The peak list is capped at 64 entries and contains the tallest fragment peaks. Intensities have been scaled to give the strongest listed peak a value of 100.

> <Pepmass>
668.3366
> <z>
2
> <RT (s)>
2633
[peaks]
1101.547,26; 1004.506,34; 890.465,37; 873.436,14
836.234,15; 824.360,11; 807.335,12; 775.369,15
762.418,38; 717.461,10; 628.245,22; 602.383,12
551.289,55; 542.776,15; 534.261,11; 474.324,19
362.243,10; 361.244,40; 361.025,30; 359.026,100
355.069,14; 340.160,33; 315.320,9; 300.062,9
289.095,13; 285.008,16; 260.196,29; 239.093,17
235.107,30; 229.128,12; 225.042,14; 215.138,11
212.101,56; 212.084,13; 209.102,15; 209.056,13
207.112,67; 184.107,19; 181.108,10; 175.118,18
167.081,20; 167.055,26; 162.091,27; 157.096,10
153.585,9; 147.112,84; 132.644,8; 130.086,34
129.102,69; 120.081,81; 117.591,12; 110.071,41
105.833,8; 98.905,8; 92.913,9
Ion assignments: 120.081 -> F immonium | 129.102 -> y1-H2O | 130.086 -> y1-NH3 | 147.112 -> y1 | 184.107 -> internal-PN-CO | 207.112 -> a2 | 212.101 -> internal-PN | 215.138 -> internal-IT | 235.107 -> b2 | 260.196 -> y2 | 289.095 -> internal-QC[Carbamidomethyl] | 340.160 -> internal-PNQ | 361.244 -> y3 | 474.324 -> y4 | 542.776 -> y9-NH3++ | 551.289 -> y9++ | 602.383 -> y5 | 628.245 -> internal-PNQC[Carbamidomethyl]Q | 762.418 -> y6 | 873.436 -> y7-NH3 | 890.465 -> y7 | 1004.506 -> y8
Peptide: FSPNQC[Carbamidomethyl]QITLK
Est. probability: 0.99
Modifications: carbamidomethylation on C6 | Chemical formula: C58H94N16O18S | Precursor error: -5.0 ppm | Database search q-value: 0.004 | Organism: Nitrospira moscoviensis | Observed mass: 1334.659 Da | Order not fixed by the main ion series: F1-S2

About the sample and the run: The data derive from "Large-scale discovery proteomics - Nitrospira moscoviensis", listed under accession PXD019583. The sample under study is from Nitrospira moscoviensis. The sample: run type: fraction series; strain: M-1; genome: NZ_CP011801.1; material: cells; medium: NOB mineral salts medium with nitrite; setting: membrane bioreactor, steady state; extract: soluble protein fraction, high pH reversed-phase fractionated; fraction: high pH fraction 6. The digest was prepared with trypsin. The mass spectrometer was Q Exactive.